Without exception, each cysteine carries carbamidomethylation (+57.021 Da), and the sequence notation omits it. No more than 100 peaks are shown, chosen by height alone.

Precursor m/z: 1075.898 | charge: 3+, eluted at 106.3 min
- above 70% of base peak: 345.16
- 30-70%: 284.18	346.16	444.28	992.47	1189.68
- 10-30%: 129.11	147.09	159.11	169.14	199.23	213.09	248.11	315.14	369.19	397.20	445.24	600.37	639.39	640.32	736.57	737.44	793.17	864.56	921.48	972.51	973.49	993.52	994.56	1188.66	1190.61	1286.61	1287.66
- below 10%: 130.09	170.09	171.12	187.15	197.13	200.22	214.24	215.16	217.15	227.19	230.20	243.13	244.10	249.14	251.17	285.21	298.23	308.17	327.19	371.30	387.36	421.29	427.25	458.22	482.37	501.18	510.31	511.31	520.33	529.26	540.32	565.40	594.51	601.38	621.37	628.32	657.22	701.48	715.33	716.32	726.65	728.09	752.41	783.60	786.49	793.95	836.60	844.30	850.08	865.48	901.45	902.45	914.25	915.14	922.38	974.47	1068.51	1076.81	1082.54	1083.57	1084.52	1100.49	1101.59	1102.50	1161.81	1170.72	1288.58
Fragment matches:
147.09  y(1) +K
248.11  y(2) +T
345.16  y(3) +P
444.28  y(4) +V
600.37  y(6) +GV
715.33  y(7) +D
786.49  y(8) +A
901.45  y(9) +D
972.51  y(10) +A
1100.49  y(11) +Q
1286.61  y(12) +W
251.17  b(2) +LH
308.17  b(3) +G
421.29  b(4) +L
520.33  b(5) +V
621.37  b(6) +T
369.19  b(7)++ +D
397.20  b(8)++ +G
864.56  b(9) +A
921.48  b(10) +G
992.47  b(11) +A
1188.66  b(13) +PV
736.57  b(16)++ +PDA
793.17  b(17)++ +L
129.11  y(1)-H2O
230.20  y(2)-H2O
327.19  y(3)-H2O
427.25  y(4)-NH3
1082.54  y(11)-H2O
1083.57  y(11)-NH3
159.11  immonium W
601.38  y(6) isotope
865.48  b(9) isotope
973.49  y(10) isotope
993.52  b(11) isotope
Call: LHGLVTDGAGAPVPDALLEIWQADADGVVPTK, probability 0.99
Calculated monoisotopic mass: 3224.6717 Da; Matched intensity: 49%; From protein: Protocatechuate 3,4-dioxygenase, alpha subunit (pcaG, A0QVK1); Location: 39-70; Species: Mycolicibacterium smegmatis; Measured neutral mass: 3224.672 Da; Order not shown by the fragments: L1-H2, P12-V13, P14-A16, L18-I20, G27-V28

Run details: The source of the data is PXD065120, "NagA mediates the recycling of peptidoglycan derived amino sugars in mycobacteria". In terms of species, the sample is from Mycolicibacterium smegmatis. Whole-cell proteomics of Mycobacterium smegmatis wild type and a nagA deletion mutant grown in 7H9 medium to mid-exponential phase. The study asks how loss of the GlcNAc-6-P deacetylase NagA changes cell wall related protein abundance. Recorded for this sample: material: whole cells; medium: Middlebrook 7H9; time: mid-exponential phase (OD600 0.8); genotype: nagA deletion mutant. enzyme=trypsin. Spectrometer: Orbitrap Fusion. Fragment m/z values are accurate only to about 0.5.